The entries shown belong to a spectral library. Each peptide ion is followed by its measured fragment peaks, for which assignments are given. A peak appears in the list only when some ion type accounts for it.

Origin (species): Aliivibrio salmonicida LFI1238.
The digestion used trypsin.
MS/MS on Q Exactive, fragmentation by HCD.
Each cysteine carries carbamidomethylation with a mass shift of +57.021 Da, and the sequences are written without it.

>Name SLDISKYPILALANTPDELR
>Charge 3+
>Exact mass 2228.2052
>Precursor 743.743
|| Mass || RA (%) || Annotation ||
|| 157.133 || 36 || internal LA-CO ||
|| 173.128 || 83 || a2 ||
|| 175.119 || 46 || y1 ||
|| 183.149 || 15 || internal PI-CO ||
|| 185.128 || 40 || internal LA ||
|| 201.123 || 53 || b2 ||
|| 211.144 || 18 || internal PI ||
|| 213.087 || 18 || internal PD ||
|| 216.098 || 19 || internal NT ||
|| 216.134 || 22 || internal SK ||
|| 229.118 || 14 || internal LD ||
|| 288.203 || 59 || y2 ||
|| 315.166 || 16 || y5 2+ ||
|| 316.150 || 64 || b3 ||
|| 324.228 || 13 || internal PIL ||
|| 342.129 || 13 || internal PDE ||
|| 417.245 || 41 || y3 ||
|| 452.741 || 13 || b8 2+ ||
|| 629.325 || 95 || y5 ||
|| 730.373 || 29 || y6 ||
|| 807.421 || 28 || b7 ||
|| 826.407 || 23 || y7-H2O ||
|| 827.392 || 30 || y7-NH3 ||
|| 844.415 || 100 || y7 ||
|| 897.442 || 23 || y8-H2O ||
|| 898.430 || 30 || y8-NH3 ||
|| 915.452 || 79 || y8 ||
|| 1011.512 || 13 || y9-NH3 ||
|| 1017.561 || 41 || b9 ||
|| 1028.537 || 26 || y9 ||
|| 1099.577 || 21 || y10 ||
|| 1201.684 || 32 || b11 ||
|| 1422.789 || 15 || y13 ||
END
P(correct): 0.99